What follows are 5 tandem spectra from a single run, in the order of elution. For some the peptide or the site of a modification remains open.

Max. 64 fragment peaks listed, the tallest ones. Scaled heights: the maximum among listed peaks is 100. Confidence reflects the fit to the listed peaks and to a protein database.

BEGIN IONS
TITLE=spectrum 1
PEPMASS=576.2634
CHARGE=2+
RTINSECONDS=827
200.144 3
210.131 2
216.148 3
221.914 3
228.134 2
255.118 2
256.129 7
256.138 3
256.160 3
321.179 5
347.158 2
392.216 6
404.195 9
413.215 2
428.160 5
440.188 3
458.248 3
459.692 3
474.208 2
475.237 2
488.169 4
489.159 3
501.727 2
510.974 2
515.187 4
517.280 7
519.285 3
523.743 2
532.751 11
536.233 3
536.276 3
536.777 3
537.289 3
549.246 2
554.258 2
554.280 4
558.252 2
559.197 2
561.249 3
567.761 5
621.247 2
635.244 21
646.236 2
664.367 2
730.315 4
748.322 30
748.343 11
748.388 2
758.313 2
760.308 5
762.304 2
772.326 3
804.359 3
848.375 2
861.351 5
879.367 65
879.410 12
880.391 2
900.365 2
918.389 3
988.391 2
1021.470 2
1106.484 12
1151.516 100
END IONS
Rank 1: no peptide assigned

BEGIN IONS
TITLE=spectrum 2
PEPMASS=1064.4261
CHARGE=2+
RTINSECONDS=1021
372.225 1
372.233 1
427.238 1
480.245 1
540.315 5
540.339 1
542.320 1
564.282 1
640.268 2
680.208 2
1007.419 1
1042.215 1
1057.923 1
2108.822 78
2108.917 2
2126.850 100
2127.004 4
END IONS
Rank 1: not identified

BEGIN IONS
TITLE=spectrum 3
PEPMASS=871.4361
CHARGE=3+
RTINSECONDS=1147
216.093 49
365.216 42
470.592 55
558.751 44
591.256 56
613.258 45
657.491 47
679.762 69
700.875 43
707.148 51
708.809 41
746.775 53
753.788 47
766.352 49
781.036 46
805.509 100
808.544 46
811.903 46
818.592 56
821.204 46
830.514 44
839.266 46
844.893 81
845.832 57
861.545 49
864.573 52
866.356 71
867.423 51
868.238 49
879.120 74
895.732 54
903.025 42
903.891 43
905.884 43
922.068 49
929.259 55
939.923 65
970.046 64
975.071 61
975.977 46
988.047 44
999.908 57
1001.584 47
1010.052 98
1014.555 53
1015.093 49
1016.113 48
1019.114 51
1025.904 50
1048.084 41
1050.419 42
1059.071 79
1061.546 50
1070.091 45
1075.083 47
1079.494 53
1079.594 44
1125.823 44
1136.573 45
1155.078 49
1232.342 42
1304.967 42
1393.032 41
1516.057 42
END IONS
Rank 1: none found

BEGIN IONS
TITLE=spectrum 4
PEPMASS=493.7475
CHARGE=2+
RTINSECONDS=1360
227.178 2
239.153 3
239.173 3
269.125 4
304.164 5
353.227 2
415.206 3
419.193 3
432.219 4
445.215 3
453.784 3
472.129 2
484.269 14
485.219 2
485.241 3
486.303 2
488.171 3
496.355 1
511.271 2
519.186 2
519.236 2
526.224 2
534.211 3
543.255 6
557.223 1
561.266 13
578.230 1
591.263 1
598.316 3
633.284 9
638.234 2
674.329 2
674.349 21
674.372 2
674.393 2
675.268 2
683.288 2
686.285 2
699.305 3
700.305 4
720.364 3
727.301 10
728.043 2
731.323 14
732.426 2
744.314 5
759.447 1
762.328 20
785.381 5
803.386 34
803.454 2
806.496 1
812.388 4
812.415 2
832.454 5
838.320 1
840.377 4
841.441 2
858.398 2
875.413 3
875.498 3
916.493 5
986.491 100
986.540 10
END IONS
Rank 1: VRPMY(ph)LK, probability 0.80
What each peak is: y5 at 731.323; b3 at 353.227; b4 at 484.269; b5 at 727.301; b6 at 840.377; b2-NH3 at 239.153; a5 at 699.305; a6 at 812.388; prec-NH3 2+ at 485.241; prec at 986.491

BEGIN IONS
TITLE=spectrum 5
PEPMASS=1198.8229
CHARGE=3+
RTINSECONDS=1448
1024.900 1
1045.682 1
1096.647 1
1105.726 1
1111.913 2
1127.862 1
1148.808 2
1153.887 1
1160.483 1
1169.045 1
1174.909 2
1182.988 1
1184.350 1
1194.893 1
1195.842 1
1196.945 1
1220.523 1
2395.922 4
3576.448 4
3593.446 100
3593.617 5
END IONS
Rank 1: not identified

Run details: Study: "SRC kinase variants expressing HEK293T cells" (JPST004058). Sample: Homo sapiens. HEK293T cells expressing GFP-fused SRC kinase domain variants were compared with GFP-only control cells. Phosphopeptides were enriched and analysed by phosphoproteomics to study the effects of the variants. Sample conditions: strain: HEK293T; material: cell lysate; extract: TiO2 phosphopeptide enrichment. The protease here was trypsin.